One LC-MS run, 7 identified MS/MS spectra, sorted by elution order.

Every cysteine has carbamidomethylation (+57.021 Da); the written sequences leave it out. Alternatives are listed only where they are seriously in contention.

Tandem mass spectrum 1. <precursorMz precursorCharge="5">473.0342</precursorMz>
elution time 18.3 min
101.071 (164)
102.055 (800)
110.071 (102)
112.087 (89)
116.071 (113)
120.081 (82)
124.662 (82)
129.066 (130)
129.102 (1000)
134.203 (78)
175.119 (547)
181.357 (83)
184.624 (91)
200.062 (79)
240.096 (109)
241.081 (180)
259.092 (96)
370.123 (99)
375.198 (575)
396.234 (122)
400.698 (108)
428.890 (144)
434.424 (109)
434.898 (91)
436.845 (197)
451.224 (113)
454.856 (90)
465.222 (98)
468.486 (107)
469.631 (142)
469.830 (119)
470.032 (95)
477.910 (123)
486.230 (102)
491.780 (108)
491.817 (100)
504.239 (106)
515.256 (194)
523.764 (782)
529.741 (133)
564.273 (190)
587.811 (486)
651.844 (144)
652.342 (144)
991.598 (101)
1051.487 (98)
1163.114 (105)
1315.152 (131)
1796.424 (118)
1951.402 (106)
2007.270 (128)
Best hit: RKEQEEEEQKEREKEAER isolated at M+1
Posterior probability: 90%
Annotated peaks:
175.119 y1 +R
375.198 y3 +AE
504.239 y4 +E
523.764 y8++
587.811 y9++ +K
651.844 y10++ +Q
434.898 y10+++
477.910 y11+++ +E
400.698 b6++
465.222 b7++ +E
529.741 b8++ +E
486.230 y4-H2O
515.256 y8-NH3++
396.234 b3-H2O
101.071 immonium Q
102.055 immonium E
112.087 immonium R-NH3
652.342 y10++ isotope

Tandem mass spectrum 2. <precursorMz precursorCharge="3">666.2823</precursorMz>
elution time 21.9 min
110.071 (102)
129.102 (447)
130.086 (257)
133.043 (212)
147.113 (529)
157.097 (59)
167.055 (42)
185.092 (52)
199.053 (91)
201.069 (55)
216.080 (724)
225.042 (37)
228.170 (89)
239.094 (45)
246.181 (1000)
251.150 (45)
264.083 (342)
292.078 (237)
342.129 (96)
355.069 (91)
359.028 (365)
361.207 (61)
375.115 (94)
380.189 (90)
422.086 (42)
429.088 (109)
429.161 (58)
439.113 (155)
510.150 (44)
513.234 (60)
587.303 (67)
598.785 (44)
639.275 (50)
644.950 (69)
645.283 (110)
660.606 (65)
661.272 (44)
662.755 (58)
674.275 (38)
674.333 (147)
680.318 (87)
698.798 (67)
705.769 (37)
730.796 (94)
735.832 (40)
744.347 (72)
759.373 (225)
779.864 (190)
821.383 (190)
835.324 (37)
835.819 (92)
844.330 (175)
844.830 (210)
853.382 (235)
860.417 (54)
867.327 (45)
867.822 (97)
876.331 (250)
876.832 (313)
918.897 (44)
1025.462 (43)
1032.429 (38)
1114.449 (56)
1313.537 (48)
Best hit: CMM[+15.9949]AQYNRHDSPEDVK
Posterior probability: 99%
Annotated peaks:
147.113 y1 +K
246.181 y2 +V
361.207 y3 +D
587.303 y5 +PE
674.333 y6 +S
598.785 y10++
680.318 y11++ +Y
744.347 y12++ +Q
779.864 y13++ +A
853.382 y14++ +M[+15.9949]
918.897 y15++ +M
292.078 b2 +CM
439.113 b3 +M[+15.9949]
510.150 b4 +A
705.769 b11++
876.331 b14++ +PED
129.102 y1-H2O
130.086 y1-NH3
228.170 y2-H2O
735.832 y12-NH3++
821.383 y14-CH4SO++
375.115 b3-CH4SO
867.327 b14-H2O++
867.822 b14-NH3++
133.043 a1
264.083 a2
644.950 parent-CH4SO+++
660.606 parent-NH3+++
157.097 internal SP-CO
185.092 internal SP
342.129 internal PED
429.161 internal DSPE
110.071 immonium H
645.283 parent-CH4SO+++ isotope
876.832 b14++ isotope

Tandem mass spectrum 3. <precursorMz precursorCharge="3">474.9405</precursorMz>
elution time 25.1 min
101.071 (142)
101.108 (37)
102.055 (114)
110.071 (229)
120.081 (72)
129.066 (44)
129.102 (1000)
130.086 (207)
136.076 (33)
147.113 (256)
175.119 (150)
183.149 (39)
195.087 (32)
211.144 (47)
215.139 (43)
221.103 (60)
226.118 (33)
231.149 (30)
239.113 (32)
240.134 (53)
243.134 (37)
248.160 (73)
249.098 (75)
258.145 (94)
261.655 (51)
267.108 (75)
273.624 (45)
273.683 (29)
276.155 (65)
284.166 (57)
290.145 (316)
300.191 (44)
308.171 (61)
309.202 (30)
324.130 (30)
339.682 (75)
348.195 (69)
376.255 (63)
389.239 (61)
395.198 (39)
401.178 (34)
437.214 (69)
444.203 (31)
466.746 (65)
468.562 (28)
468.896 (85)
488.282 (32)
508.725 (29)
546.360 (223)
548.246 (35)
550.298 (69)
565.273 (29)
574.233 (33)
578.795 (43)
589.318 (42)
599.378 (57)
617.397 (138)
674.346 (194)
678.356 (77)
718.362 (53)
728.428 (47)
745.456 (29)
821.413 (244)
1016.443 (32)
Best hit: LGHELQQAGLKTK
Posterior probability: 99%
Annotated peaks:
147.113 y1 +K
248.160 y2 +T
376.255 y3 +K
546.360 y5 +GL
273.683 y5++
617.397 y6 +A
309.202 y6++
745.456 y7 +Q
308.171 b3 +LGH
437.214 b4 +E
550.298 b5 +L
678.356 b6 +Q
339.682 b6++
129.102 y1-H2O
130.086 y1-NH3
728.428 y7-NH3
395.198 b7-NH3++
324.130 internal GHE
101.071 immonium Q
101.108 immonium K
102.055 immonium E
110.071 immonium H

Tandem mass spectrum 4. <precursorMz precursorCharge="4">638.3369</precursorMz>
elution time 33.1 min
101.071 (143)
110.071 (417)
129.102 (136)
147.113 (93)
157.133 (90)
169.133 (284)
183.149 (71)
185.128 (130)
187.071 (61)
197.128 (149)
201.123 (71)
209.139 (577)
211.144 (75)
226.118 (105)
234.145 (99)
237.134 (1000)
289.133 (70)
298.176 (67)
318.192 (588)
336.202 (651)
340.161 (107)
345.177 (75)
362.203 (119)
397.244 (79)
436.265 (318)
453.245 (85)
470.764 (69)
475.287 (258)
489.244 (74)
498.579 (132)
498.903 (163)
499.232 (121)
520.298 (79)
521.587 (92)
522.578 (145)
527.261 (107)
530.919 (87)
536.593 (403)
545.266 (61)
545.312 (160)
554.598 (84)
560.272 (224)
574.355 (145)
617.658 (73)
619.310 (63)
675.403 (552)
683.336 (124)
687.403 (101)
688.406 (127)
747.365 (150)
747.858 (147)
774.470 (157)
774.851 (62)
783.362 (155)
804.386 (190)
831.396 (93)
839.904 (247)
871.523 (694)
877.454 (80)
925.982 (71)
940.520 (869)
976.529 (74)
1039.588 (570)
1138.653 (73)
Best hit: IPQNPSPHTHQQQNAPVTVIQSK isolated at M+1
Posterior probability: 90%
Annotated peaks:
147.113 y1 +K
234.145 y2 +S
362.203 y3 +Q
475.287 y4 +I
574.355 y5 +V
675.403 y6 +T
774.470 y7 +V
871.523 y8 +P
436.265 y8++
211.144 b2 +IP
453.245 b4 +QN
619.310 b11++
683.336 b12++ +Q
747.365 b13++ +Q
498.579 b13+++
804.386 b14++ +N
536.593 b14+++
839.904 b15++ +A
560.272 b15+++
129.102 y1-H2O
345.177 y3-NH3
831.396 b15-NH3++
183.149 a2
169.133 internal PV-CO
197.128 internal PV
201.123 internal VT
226.118 internal PQ
298.176 internal PVT
340.161 internal PQN
397.244 internal PVTV
101.071 immonium Q
110.071 immonium H

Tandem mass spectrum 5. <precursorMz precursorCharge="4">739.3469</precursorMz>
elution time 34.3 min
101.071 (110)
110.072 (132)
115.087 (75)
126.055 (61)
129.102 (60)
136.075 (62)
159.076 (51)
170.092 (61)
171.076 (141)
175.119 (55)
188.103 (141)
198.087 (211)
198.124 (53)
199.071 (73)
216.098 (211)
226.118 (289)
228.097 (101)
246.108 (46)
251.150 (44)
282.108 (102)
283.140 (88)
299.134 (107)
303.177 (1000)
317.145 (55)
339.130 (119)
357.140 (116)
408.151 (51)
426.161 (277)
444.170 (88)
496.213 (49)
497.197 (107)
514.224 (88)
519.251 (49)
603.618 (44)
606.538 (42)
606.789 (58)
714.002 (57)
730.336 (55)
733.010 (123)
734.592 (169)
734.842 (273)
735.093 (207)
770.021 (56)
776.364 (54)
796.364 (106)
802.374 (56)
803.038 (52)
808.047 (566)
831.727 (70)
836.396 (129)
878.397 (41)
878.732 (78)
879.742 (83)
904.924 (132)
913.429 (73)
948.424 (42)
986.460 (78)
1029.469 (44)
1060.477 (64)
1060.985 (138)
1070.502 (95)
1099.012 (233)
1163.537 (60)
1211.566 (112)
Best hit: QSTGSAPQGPAYHGVNRTDEMLHTDQR isolated at M+1
Posterior probability: 90%
Annotated peaks:
175.119 y1 +R
303.177 y2 +Q
519.251 y4 +TD
1029.469 y8
836.396 y14++
904.924 y15++ +H
603.618 y15+++
986.460 y16++ +Y
1070.502 y18++ +PA
714.002 y18+++
1099.012 y19++ +G
733.010 y19+++
1211.566 y21++ +PQ
808.047 y21+++
831.727 y22+++ +A
879.742 y24+++ +GS
913.429 y25+++ +T
216.098 b2 +QS
317.145 b3 +T
198.087 b2-H2O
199.071 b2-NH3
299.134 b3-H2O
357.140 b4-NH3
444.170 b5-NH3
514.224 b6-H2O
796.364 b9-H2O
101.071 a1
188.103 a2
734.592 parent-H2O++++
734.842 parent-NH3++++
159.076 internal TG
198.124 internal PQ-CO
226.118 internal PQ
228.097 internal STG-H2O
246.108 internal STG
251.150 internal LH
283.140 internal PQG
110.072 immonium H
136.075 immonium Y
735.093 parent-NH3++++ isotope

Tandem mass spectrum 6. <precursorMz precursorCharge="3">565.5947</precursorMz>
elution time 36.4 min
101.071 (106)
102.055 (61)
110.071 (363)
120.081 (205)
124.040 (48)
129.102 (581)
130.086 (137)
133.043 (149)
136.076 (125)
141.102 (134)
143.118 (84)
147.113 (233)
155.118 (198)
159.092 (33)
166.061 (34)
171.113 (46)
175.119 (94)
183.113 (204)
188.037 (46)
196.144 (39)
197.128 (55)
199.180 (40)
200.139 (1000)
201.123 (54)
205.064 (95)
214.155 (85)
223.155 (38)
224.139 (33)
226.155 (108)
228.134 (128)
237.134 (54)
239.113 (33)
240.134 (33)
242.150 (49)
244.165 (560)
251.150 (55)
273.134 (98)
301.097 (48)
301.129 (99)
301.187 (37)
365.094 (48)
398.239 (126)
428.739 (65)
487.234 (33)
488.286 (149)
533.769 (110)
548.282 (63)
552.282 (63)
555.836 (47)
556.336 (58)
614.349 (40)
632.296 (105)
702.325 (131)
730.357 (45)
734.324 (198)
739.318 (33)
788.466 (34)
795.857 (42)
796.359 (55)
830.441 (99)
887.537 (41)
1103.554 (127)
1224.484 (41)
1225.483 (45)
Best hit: NIGM[+15.9949]CPTCKEPFPK
Posterior probability: 90%
Annotated peaks:
147.113 y1 +K
244.165 y2 +P
488.286 y4 +PF
1103.554 y9
552.282 y9++
632.296 y10++ +C
734.324 y12++ +GM[+15.9949]
228.134 b2 +NI
129.102 y1-H2O
130.086 y1-NH3
226.155 y2-H2O
702.325 y12-CH4SO++
200.139 a2
365.094 internal GM[+15.9949]C
487.234 internal PTCK
102.055 immonium E
120.081 immonium F
133.043 immonium C(cam)

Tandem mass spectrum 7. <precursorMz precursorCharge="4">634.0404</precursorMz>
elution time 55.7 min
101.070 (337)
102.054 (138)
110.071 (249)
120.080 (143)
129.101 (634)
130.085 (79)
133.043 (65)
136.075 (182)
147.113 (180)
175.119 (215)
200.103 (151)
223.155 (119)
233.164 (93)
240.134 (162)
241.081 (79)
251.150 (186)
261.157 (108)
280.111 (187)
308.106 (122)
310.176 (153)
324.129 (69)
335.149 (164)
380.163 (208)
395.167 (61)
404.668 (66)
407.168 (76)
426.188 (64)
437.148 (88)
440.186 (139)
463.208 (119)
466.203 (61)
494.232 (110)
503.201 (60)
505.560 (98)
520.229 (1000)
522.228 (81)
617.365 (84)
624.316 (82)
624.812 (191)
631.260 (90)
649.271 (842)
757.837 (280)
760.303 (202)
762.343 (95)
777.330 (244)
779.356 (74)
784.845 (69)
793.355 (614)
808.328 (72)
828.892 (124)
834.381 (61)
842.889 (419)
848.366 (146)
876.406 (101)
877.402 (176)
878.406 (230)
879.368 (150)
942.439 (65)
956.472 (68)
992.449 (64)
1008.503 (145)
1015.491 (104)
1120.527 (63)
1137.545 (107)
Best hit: CFEKNEAIQAAHDAVAQEGQCR isolated at M+1
Posterior probability: 90%
Annotated peaks:
175.119 y1 +R
335.149 y2 +C
463.208 y3 +Q
520.229 y4 +G
649.271 y5 +E
777.330 y6 +Q
848.366 y7 +A
308.106 b2 +CF
437.148 b3 +E
808.328 b6 +KNE
404.668 b6++
879.368 b7 +A
440.186 b7++
992.449 b8 +I
757.837 b13++
505.560 b13+++
793.355 b14++ +A
842.889 b15++ +V
878.406 b16++ +A
942.439 b17++ +Q
503.201 y4-NH3
631.260 y5-H2O
760.303 y6-NH3
380.163 y6-H2O++
762.343 y14-NH3++
784.845 b14-NH3++
834.381 b15-NH3++
133.043 a1
280.111 a2
200.103 internal QA
324.129 internal AHD
395.167 internal AAHD
101.070 immonium Q
102.054 immonium E
110.071 immonium H
120.080 immonium F

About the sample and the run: The origin of the sample is Homo sapiens. Experimental condition: method: strong cation exchange fractionation; extract: strong cation exchange peptide fraction; fraction: SCX fraction X. Protease for the digest: trypsin. Fragmentation type: HCD.